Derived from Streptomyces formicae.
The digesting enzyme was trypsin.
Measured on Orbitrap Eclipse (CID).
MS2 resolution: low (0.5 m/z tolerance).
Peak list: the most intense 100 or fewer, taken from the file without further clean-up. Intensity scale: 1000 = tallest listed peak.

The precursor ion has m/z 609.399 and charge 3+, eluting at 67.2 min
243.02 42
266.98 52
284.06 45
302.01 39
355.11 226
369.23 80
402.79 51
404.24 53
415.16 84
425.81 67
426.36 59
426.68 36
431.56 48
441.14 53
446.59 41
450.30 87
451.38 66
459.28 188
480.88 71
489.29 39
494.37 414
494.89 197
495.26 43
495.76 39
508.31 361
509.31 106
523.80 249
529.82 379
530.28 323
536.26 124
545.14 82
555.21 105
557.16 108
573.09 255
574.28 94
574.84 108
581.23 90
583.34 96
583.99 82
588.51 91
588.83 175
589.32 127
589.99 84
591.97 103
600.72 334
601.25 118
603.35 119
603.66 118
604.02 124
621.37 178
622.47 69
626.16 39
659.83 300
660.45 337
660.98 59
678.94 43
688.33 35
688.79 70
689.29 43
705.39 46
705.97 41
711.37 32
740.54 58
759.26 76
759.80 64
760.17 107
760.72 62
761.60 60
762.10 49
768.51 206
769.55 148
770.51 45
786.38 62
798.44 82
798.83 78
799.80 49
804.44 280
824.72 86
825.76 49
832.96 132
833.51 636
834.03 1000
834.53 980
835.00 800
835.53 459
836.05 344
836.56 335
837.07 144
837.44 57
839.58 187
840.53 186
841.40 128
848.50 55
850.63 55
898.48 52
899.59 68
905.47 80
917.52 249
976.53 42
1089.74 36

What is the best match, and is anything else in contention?
[TMTpro]-K[TMTpro]LHAFIGK[TMTpro]
P(correct): 0.99
Other contenders: none

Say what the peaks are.
b3^2 (494.37), b4^2 (529.82), y2 (508.31), b6^2 (659.83), y4 (768.51), y5 (839.58), y3 (621.37), y2 iso1 (509.31), y3 iso1 (622.47), b2 (850.63), y6 (976.53), y7 (1089.74)

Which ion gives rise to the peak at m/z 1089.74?
At m/z 1089.74 the ion is y7, which denotes the last 7 residues (LHAFIGK), charge 1+.

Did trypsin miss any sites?
1 missed: after K1.

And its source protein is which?
Abortive infection protein (KY5_4181c, A0A291QBW2), residues 203 to 210.

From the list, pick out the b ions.
b2, b3, b4 and b6.